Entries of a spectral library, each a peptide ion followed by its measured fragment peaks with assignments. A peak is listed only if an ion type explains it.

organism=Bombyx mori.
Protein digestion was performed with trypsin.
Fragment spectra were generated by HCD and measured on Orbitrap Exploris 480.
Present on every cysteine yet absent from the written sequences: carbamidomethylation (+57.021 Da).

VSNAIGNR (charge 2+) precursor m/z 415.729
m/z 731.385: 949 <y7>
m/z 714.361: 250 <y7-17>
m/z 713.378: 115 <y7-18>
m/z 644.353: 769 <y6>
m/z 530.310: 492 <y5>
m/z 459.272: 766 <y4>
m/z 372.189: 124 <b4>
m/z 346.186: 668 <y3>
m/z 329.159: 138 <y3-17>
m/z 273.120: 199 <internal-SNA>
m/z 187.110: 281 <b2>
m/z 175.120: 999 <y1>
m/z 159.114: 440 <a2>
m/z 158.094: 267 <y1-17>
m/z 112.087: 153 <R-17 immonium>
m/z 87.056: 348 <N immonium>
Confidence: 0.99

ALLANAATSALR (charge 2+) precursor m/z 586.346
m/z 987.569: 95 <y10>
m/z 874.483: 413 <y9>
m/z 858.461: 126 <y9-17 M+1>
m/z 857.459: 120 <y9-17>
m/z 803.444: 424 <y8>
m/z 689.400: 257 <y7>
m/z 618.362: 389 <y6>
m/z 547.325: 222 <y5>
m/z 446.276: 203 <y4>
m/z 429.251: 144 <y4-17>
m/z 299.174: 88 <internal-LAN>
m/z 298.215: 310 <b3>
m/z 257.126: 92 <internal-ANA>
m/z 185.130: 999 <b2>
m/z 175.120: 327 <y1>
m/z 158.094: 91 <y1-17>
m/z 157.135: 988 <a2>
Confidence: 0.99